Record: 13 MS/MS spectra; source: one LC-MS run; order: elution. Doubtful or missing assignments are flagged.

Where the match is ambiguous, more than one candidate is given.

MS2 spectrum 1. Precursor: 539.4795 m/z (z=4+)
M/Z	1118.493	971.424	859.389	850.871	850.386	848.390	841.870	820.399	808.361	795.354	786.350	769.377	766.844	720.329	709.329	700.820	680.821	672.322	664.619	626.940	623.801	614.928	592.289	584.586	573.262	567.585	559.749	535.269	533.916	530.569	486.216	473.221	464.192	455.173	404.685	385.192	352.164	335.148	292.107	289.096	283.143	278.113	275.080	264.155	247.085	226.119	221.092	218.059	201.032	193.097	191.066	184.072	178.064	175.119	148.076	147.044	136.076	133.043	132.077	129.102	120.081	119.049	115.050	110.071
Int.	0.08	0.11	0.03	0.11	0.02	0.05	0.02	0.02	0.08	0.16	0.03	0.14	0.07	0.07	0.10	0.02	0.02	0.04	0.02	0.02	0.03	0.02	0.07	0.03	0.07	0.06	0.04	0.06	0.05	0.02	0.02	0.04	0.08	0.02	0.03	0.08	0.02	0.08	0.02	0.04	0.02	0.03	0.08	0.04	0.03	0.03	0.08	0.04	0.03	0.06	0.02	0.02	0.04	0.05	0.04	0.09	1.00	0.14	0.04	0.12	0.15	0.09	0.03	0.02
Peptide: YGGC(+57.02)QGN(+0.98)GNKFYSEKEC(+57.02)R
Estimated confidence: high, 99%
Close rivals: none
Ions assigned:
ion	m/z
internal GG	115.050
immonium F	120.081
immonium C(cam)	133.043
immonium Y	136.076
y1	175.119
a2	193.097
internal GC(+57.02)	218.059
b2	221.092
internal GGC(+57.02)	275.080
b3	278.113
internal C(+57.02)Q	289.096
y2	335.148
y5-H2O(2+)	352.164
y6(2+)	404.685
y3	464.192
y11(3+)	473.221
y7(2+)	486.216
y13(3+)	530.569
y8(2+)	559.749
y14(3+)	573.262
y4	592.289
y9(2+)	623.801
y17(3+)	664.619
y10(2+)	680.821
y11-NH3(2+)	700.820
y11(2+)	709.329
y12(2+)	766.844
y13-H2O(2+)	786.350
y13(2+)	795.354
y6	808.361
y14-H2O(2+)	850.386
y14-NH3(2+)	850.871
y14(2+)	859.389
y7	971.424
y8	1118.493

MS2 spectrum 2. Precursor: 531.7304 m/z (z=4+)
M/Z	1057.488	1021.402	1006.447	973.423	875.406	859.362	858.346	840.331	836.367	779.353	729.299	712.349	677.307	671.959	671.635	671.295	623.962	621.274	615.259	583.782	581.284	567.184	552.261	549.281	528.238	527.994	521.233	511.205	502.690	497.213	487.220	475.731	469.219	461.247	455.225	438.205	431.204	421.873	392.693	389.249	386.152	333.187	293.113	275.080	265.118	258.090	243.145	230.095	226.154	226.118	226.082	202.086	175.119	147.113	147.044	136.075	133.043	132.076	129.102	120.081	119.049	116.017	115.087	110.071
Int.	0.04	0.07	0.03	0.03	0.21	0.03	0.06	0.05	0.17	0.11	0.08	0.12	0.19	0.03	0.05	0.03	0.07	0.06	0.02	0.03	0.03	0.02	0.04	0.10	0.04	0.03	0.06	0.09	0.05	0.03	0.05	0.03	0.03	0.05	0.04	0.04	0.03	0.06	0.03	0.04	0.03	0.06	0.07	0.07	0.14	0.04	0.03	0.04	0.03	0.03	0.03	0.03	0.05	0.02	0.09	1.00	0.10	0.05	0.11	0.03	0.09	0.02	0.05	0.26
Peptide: YENC(+57.02)PKDNPMYYC(+57.02)NKK
Estimated confidence: high, 99%
Close rivals: none
Ions assigned:
ion	m/z
y1-H2O	129.102
immonium C(cam)	133.043
immonium Y	136.075
y1	147.113
internal PK	226.154
internal C(+57.02)P-CO	230.095
internal NK	243.145
internal C(+57.02)P	258.090
a2	265.118
internal NC(+57.02)	275.080
b2	293.113
y3	389.249
y6(2+)	438.205
internal PKDN	455.225
b8-NH3(2+)	502.690
b8(2+)	511.205
y4	549.281
b4	567.184
y5	712.349
y6	875.406
y7	1006.447
b8	1021.402

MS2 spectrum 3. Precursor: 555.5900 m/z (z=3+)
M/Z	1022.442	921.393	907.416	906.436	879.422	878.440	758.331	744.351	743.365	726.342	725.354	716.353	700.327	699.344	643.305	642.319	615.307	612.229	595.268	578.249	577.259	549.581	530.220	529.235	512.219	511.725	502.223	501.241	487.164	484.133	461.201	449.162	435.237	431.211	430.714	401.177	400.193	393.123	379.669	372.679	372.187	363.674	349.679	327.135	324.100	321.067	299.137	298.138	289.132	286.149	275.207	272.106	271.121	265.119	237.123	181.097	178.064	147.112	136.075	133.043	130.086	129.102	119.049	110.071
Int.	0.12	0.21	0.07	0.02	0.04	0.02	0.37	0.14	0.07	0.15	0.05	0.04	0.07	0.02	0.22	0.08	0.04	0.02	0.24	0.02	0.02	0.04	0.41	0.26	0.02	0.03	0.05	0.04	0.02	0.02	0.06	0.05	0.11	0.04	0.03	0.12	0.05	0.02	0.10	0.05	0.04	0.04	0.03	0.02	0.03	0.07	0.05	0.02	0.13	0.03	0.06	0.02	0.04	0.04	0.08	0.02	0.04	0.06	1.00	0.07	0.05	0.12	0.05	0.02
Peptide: RENELTYYC(+57.02)C(+57.02)KK picked at isotope +1
Estimated confidence: medium, 80%
Close rivals: REN(+0.98)ELTYYC(+57.02)C(+57.02)KK, very low, 10%
The 1 Da shift has two readings: isotope or deamidation.
Ions assigned under the best match:
ion	m/z
y1-H2O	129.102
y1-NH3	130.086
immonium C(cam)	133.043
immonium Y	136.075
y1	147.112
b4(2+)	265.119
y2	275.207
b2	286.149
internal C(+57.02)K	289.132
y4(2+)	298.138
internal YY-CO	299.137
internal C(+57.02)C(+57.02)	321.067
internal YC(+57.02)	324.100
internal YY	327.135
b6-NH3(2+)	363.674
b6(2+)	372.187
y5(2+)	379.669
b3	400.193
y3	435.237
internal C(+57.02)C(+57.02)K	449.162
y6(2+)	461.201
internal YC(+57.02)C(+57.02)	484.133
internal YYC(+57.02)	487.164
a4	501.241
y7(2+)	511.725
b4	529.235
prec-NH3(3+)	549.581
y4-H2O	577.259
y4	595.268
internal YC(+57.02)C(+57.02)K	612.229
b5	642.319
b6-H2O	725.354
b6-NH3	726.342
b6	743.365
y5	758.331
a7	878.440
b7	906.436
y6	921.393
y7	1022.442

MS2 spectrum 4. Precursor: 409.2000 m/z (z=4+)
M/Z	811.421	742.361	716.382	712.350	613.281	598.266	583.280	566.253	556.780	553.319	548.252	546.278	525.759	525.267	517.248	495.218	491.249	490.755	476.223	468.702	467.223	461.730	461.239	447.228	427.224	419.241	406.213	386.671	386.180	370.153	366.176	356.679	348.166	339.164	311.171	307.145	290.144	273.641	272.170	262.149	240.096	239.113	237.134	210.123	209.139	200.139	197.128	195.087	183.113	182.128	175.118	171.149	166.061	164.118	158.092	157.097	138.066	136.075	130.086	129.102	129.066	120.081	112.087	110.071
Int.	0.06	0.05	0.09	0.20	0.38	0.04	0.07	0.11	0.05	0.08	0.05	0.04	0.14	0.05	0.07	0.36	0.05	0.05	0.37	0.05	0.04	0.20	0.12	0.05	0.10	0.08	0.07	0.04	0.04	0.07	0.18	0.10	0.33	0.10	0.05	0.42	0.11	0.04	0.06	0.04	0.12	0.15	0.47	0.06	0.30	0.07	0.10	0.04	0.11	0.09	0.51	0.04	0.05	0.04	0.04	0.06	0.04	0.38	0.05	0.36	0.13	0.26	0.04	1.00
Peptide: HVEEAQQ(+0.98)VVHWDR
Estimated confidence: low, 45%
Close rivals: HVEEAQ(+0.98)QVVHWDR, very low, 30%; HVEEAQQVVHWDR picked at isotope +1, very low, 20%
Ions assigned under the best match:
ion	m/z
immonium H	110.071
immonium R-NH3	112.087
y1-NH3	158.092
y1	175.118
a2	209.139
b2	237.134
y2	290.144
y4(2+)	307.145
b3-H2O	348.166
y5(2+)	356.679
b3	366.176
y6(2+)	406.213
y7-H2O(2+)	461.730
a4	467.223
y3	476.223
b4	495.218
y8-H2O(2+)	525.759
b5	566.253
y4	613.281
y5	712.350
y6	811.421

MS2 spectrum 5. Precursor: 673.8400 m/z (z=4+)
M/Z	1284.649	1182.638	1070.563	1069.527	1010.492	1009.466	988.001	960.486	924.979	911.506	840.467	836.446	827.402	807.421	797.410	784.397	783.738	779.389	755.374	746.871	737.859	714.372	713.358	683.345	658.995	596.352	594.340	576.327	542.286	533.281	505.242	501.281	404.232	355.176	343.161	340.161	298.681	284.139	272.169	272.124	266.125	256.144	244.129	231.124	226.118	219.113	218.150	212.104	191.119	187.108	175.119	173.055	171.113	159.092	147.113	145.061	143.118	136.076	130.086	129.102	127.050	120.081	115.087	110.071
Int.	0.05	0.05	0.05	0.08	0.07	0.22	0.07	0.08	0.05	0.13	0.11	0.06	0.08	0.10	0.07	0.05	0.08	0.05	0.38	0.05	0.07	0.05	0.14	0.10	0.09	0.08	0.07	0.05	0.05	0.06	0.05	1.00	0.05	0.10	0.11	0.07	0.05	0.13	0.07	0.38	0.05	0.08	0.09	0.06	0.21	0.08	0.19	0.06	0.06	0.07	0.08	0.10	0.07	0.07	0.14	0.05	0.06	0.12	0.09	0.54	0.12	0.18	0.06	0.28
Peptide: GDVAFVKHQTVPQNTGGKNPDPWAK picked at isotope +1
Estimated confidence: medium, 75%
Close rivals: GDVAFVKHQ(+0.98)TVPQNTGGKNPDPWAK, very low, 10%
The 1 Da shift has two readings: isotope or deamidation.
Ions assigned under the best match:
ion	m/z
immonium H	110.071
immonium F	120.081
y1-H2O	129.102
y1-NH3	130.086
internal VA-CO	143.118
a2	145.061
y1	147.113
immonium W	159.092
internal VA	171.113
b2	173.055
internal AF-CO	191.119
internal NP	212.104
y2	218.150
internal AF	219.113
internal PQ	226.118
a3	244.129
internal PW-CO	256.144
internal HQ	266.125
b3	272.124
internal PW	284.139
internal PQN	340.161
b4	343.161
internal PWA	355.176
y3	404.232
y4	501.281
b10-H2O(2+)	533.281
b10(2+)	542.286
y18(3+)	658.995
y6	713.358
y14-NH3(2+)	746.871
y14(2+)	755.374
y21(3+)	783.738
y22(3+)	807.421
y7	827.402
b8-H2O	836.446
y18(2+)	988.001
y10	1069.527
b11	1182.638
y12	1284.649

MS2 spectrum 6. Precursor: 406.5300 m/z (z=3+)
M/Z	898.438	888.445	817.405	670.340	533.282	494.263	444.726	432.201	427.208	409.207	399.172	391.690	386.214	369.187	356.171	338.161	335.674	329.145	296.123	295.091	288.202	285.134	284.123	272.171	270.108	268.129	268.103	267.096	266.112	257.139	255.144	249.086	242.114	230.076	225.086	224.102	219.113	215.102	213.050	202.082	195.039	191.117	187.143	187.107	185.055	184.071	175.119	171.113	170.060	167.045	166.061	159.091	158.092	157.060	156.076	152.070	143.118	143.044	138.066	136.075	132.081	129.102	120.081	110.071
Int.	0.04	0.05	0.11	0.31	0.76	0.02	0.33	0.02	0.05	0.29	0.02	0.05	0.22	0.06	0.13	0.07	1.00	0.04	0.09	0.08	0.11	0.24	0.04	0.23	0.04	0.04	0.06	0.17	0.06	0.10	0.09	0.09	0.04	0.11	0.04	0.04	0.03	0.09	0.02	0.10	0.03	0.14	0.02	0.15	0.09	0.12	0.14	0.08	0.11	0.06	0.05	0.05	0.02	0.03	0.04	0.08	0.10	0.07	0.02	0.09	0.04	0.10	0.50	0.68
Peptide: NDVAFHFNPR picked at isotope +1
Estimated confidence: fairly high, 85%
Close rivals: none
Ions assigned:
ion	m/z
immonium H	110.071
immonium F	120.081
internal VA-CO	143.118
y1-NH3	158.092
internal VA	171.113
y1	175.119
internal DV-CO	187.107
internal AF-CO	191.117
a2	202.082
b2-NH3	213.050
internal DV	215.102
internal AF	219.113
b2	230.076
y2-NH3	255.144
internal FH-CO	257.139
y2	272.171
internal FH	285.134
b3	329.145
y5(2+)	335.674
internal AFH	356.171
y3-NH3	369.187
y3	386.214
y6(2+)	409.207
internal FHF	432.201
y7(2+)	444.726
y8(2+)	494.263
y4	533.282
y5	670.340
y6	817.405
y7	888.445

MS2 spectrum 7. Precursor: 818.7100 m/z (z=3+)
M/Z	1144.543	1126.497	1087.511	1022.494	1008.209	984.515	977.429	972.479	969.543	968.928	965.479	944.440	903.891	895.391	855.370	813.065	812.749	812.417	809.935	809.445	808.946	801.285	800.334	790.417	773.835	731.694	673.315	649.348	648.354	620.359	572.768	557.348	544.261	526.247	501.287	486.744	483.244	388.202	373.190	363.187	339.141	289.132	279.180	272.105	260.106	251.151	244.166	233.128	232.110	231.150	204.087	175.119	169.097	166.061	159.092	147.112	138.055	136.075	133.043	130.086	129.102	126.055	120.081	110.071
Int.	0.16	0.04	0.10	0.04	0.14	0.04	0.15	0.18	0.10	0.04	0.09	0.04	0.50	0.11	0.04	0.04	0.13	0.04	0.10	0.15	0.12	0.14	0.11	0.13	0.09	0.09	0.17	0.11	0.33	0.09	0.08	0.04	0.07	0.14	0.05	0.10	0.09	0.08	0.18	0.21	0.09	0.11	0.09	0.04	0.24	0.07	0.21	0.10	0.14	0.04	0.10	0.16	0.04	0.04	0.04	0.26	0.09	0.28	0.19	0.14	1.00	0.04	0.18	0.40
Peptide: KC(+57.02)VLFPYGGC(+57.02)QGN(+0.98)GNKFYSEK
Estimated confidence: high, 99%
Close rivals: none
Ions assigned:
ion	m/z
immonium F	120.081
y1-H2O	129.102
y1-NH3	130.086
immonium C(cam)	133.043
immonium Y	136.075
y1	147.112
internal C(+57.02)V-CO	232.110
b4(2+)	251.151
internal C(+57.02)V	260.106
b2-NH3	272.105
b2	289.132
y3	363.187
internal C(+57.02)VL	373.190
b3	388.202
b8(2+)	483.244
y8(2+)	486.744
b4	501.287
y4	526.247
y9(2+)	544.261
y10(2+)	572.768
a5	620.359
b5	648.354
y5	673.315
y14(2+)	773.835
y15(2+)	855.370
y16-NH3(2+)	895.391
y16(2+)	903.891
b8	965.479
y17-NH3(2+)	968.928
y8	972.479
y17(2+)	977.429
b9	1022.494
y9	1087.511
y10-H2O	1126.497
y10	1144.543

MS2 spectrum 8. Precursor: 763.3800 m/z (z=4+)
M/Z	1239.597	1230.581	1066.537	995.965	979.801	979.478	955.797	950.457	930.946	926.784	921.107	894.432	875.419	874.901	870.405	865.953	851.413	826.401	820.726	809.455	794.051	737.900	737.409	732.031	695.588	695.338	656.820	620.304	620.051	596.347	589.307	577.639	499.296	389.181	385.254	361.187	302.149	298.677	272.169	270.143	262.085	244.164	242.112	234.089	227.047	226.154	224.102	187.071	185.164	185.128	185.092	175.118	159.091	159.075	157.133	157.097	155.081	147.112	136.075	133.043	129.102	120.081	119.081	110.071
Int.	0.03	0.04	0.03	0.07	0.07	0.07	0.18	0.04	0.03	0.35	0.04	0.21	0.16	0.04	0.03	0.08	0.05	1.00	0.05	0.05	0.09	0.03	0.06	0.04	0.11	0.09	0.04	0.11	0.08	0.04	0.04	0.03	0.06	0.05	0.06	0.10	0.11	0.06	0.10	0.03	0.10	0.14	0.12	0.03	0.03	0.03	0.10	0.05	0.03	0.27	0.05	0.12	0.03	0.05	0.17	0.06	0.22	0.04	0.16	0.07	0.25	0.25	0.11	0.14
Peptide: LASPGFPGEYANDQERRWTLTAPPGYR picked at isotope +1
Estimated confidence: fairly high, 90%
Close rivals: none
Ions assigned:
ion	m/z
immonium F	120.081
immonium Y	136.075
internal PG	155.081
internal SP-CO	157.097
a2	157.133
internal AS	159.075
immonium W	159.091
y1	175.118
internal SP	185.092
b2	185.128
internal GE	187.071
internal SPG-H2O	224.102
internal SPG	242.112
a3	244.164
internal TAP	270.143
internal PGF	302.149
internal SPGF	389.181
y14(3+)	577.639
y5	589.307
y24(4+)	695.338
y24(4+) M+1	695.588
y18(3+)	732.031
y12(2+)	737.409
y20(3+)	794.051
y21(3+)	826.401
y14(2+)	865.953
y22(3+)	875.419
y23(3+)	894.432
y24(3+)	926.784
y25(3+)	955.797
y26(3+)	979.478
y21-NH3(2+)	1230.581

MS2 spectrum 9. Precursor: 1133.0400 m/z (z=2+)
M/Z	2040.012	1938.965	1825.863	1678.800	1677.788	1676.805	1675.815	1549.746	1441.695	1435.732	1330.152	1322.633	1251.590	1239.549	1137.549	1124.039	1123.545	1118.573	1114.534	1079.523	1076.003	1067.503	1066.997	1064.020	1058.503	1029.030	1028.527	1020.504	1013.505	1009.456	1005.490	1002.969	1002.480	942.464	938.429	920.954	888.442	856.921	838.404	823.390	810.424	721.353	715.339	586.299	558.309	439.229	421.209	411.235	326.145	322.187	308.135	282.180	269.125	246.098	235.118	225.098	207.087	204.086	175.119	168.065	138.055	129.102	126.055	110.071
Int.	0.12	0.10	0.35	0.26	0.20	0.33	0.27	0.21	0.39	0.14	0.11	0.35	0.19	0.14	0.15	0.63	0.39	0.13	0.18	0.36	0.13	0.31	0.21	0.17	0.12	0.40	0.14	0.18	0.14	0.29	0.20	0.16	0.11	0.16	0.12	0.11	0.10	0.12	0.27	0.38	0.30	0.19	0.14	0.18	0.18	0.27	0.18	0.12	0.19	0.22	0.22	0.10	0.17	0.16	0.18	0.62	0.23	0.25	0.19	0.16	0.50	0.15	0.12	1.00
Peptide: HSTIFENLANKADRDQYEL picked at isotope +1
Estimated confidence: fairly high, 90%
Close rivals: none
Ions assigned:
ion	m/z
immonium H	110.071
b2-H2O	207.087
b2	225.098
b3-H2O	308.135
b3	326.145
a4	411.235
b4	439.229
b5	586.299
b6	715.339
b13(2+)	721.353
y6	823.390
b15(2+)	856.921
b16(2+)	920.954
y7	938.429
b8	942.464
b17(2+)	1002.480
y8	1009.456
b9	1013.505
y17(2+)	1020.504
b18-NH3(2+)	1058.503
y18(2+)	1064.020
b18(2+)	1066.997
b18(2+) M+1	1067.503
prec-H2O(2+)	1123.545
prec-NH3(2+)	1124.039
y9	1137.549
y10	1251.590
y11	1322.633
y12	1435.732
b13	1441.695
y13	1549.746
y14	1678.800
y15	1825.863
y16	1938.965
y17	2040.012

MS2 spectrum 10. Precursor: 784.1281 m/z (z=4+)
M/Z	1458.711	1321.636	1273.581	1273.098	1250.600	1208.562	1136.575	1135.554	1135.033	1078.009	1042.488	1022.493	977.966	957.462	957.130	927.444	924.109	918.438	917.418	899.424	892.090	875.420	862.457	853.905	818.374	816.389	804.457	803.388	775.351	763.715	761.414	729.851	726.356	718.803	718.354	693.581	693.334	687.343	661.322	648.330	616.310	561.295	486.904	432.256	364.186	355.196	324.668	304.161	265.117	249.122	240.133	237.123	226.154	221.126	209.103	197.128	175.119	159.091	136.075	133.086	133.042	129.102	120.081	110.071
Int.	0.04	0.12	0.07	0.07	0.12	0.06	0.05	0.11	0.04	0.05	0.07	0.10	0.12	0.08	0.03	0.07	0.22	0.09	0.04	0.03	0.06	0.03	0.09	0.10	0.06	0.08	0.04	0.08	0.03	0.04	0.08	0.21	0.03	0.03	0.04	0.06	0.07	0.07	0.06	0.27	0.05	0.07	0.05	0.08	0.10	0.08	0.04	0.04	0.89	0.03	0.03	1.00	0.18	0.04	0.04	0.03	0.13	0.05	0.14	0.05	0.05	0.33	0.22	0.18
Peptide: TYVPKEFNAETFTFHADIC(+57.02)TLSEKER
Estimated confidence: high, 99%
Close rivals: none
Ions assigned:
ion	m/z
immonium H	110.071
immonium F	120.081
immonium C(cam)	133.042
immonium Y	136.075
y1	175.119
internal VP	197.128
internal HA	209.103
internal TF-CO	221.126
internal PK	226.154
a2	237.123
internal TF	249.122
b2	265.117
y2	304.161
y5(2+)	324.668
internal PKE	355.196
b3	364.186
y3	432.256
y12(3+)	486.904
y4	561.295
internal PKEFN	616.310
y5	648.330
y11(2+)	661.322
internal PKEFNA	687.343
y23(4+)	693.334
y23(4+) M+1	693.581
y12(2+)	729.851
y6	761.414
y13(2+)	803.388
y14(2+)	853.905
y7	862.457
y15-H2O(2+)	918.438
y23(3+)	924.109
y15(2+)	927.444
y24(3+)	957.130
y24(3+) M+1	957.462
y16(2+)	977.966
y8	1022.493
y17(2+)	1042.488
y18(2+)	1078.009
y19(2+)	1135.033
y20(2+)	1208.562
y10	1250.600
y11	1321.636
y12	1458.711

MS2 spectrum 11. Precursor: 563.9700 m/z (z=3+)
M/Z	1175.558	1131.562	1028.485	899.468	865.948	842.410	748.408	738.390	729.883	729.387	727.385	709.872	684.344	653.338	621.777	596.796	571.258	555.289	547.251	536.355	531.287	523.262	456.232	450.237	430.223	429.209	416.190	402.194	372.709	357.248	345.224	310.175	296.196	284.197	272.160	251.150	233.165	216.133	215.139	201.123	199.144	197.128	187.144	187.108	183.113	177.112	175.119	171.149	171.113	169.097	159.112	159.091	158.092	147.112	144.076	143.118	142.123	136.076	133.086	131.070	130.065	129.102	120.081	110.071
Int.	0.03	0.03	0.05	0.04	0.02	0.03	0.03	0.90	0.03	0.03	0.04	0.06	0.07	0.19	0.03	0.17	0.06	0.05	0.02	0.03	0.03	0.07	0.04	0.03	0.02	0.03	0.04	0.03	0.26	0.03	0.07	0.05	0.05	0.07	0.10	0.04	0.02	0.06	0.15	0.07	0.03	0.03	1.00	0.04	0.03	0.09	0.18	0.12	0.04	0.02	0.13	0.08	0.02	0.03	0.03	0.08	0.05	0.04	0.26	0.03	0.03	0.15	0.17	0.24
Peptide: TIGLLFWDGRGEGLR
Estimated confidence: fairly high, 90%
Close rivals: none
Ions assigned:
ion	m/z
immonium F	120.081
internal IG-CO	143.118
y1-NH3	158.092
immonium W	159.091
internal IG	171.113
y1	175.119
a2	187.144
b2-H2O	197.128
b2	215.139
b3	272.160
internal IGL	284.197
y3	345.224
y7(2+)	372.709
y8(2+)	430.223
y9(2+)	523.262
y5	531.287
y10(2+)	596.796
y11(2+)	653.338
y7-NH3	727.385
y13-H2O(2+)	729.387
y13-NH3(2+)	729.883
y13(2+)	738.390
y8-NH3	842.410
y9-NH3	1028.485
y10-NH3	1175.558

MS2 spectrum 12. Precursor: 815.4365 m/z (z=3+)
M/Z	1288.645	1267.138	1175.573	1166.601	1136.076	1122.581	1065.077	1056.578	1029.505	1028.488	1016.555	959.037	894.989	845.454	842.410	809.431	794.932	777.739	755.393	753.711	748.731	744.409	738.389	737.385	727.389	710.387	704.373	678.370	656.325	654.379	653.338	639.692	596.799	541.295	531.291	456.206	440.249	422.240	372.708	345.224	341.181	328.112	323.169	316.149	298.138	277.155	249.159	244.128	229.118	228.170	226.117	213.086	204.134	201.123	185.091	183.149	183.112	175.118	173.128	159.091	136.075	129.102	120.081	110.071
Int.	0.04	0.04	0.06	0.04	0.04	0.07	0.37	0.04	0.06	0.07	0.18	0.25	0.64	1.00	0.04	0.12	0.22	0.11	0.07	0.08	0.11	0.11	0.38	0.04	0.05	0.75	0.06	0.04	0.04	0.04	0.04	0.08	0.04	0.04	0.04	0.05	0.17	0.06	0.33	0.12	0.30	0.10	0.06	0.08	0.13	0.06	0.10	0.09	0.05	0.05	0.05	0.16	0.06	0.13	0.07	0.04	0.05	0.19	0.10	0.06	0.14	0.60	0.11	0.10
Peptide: LSDPDKVTIGLLFWDGRGEGLR
Estimated confidence: high, 99%
Close rivals: none
Ions assigned:
ion	m/z
immonium F	120.081
immonium W	159.091
a2	173.128
y1	175.118
b2-H2O	183.112
internal DP-CO	185.091
b2	201.123
internal DP	213.086
internal KV	228.170
internal DK	244.128
b3-H2O	298.138
b3	316.149
internal DPD	328.112
internal PDK	341.181
y3	345.224
y7(2+)	372.708
internal PDKV	440.249
internal DPDK	456.206
y5	531.291
internal PDKVT	541.295
y10(2+)	596.799
y11(2+)	653.338
internal PDKVTI	654.379
b6	656.325
y19(3+)	710.387
y7-NH3	727.389
b7-H2O	737.385
y13(2+)	738.389
y7	744.409
y20(3+)	748.731
b7	755.393
y21(3+)	777.739
y14(2+)	794.932
prec-H2O(3+)	809.431
y8-NH3	842.410
y15(2+)	845.454
y16(2+)	894.989
y17(2+)	959.037
y18(2+)	1016.555
y9-NH3	1028.488
y19(2+)	1065.077
y20(2+)	1122.581
y11-NH3	1288.645

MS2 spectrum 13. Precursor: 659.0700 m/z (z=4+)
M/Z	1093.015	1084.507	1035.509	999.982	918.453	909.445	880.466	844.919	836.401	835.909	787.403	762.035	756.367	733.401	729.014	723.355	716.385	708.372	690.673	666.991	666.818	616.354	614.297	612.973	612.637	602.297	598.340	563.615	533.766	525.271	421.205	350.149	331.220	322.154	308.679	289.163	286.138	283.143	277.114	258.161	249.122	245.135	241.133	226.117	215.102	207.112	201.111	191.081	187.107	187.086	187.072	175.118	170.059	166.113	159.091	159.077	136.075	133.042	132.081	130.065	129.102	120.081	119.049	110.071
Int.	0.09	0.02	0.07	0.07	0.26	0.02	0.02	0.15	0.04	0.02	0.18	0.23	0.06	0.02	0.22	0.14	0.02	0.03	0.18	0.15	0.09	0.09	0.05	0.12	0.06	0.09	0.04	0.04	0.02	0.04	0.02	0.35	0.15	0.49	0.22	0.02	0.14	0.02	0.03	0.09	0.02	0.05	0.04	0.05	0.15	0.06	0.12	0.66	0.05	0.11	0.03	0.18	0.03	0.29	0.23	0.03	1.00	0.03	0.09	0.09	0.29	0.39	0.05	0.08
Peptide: YWVDAYFDKIEHSTFDGLDRR
Estimated confidence: fairly high, 90%
Close rivals: none
Ions assigned:
ion	m/z
immonium H	110.071
immonium F	120.081
immonium Y	136.075
internal DA-CO	159.077
immonium W	159.091
y2(2+)	166.113
y1	175.118
internal DA	187.072
internal VD-CO	187.107
internal VD	215.102
internal TF	249.122
internal VDA	286.138
y5(2+)	308.679
a2	322.154
y2	331.220
b2	350.149
y13(3+)	525.271
y9(2+)	533.766
y14(3+)	563.615
y5-H2O	598.340
y10(2+)	602.297
y15(3+)	612.637
y15(3+) M+1	612.973
y5	616.354
y11(2+)	666.818
y16(3+)	666.991
y17(3+)	690.673
y12(2+)	723.355
y18(3+)	729.014
y19(3+)	762.035
y13(2+)	787.403
y14-H2O(2+)	835.909
y14-NH3(2+)	836.401
y14(2+)	844.919
y15-H2O(2+)	909.445
y15(2+)	918.453
y16(2+)	999.982
y17(2+)	1035.509
y18-NH3(2+)	1084.507
y18(2+)	1093.015

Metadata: Source species: Homo sapiens. Conditions of this sample: material: urine; clinical group: healthy; extract: protein fraction (ultrafiltration retentate, digested); fraction: fraction 7-9; method: LC-MS/MS, Q Exactive. Ions fragmented via HCD.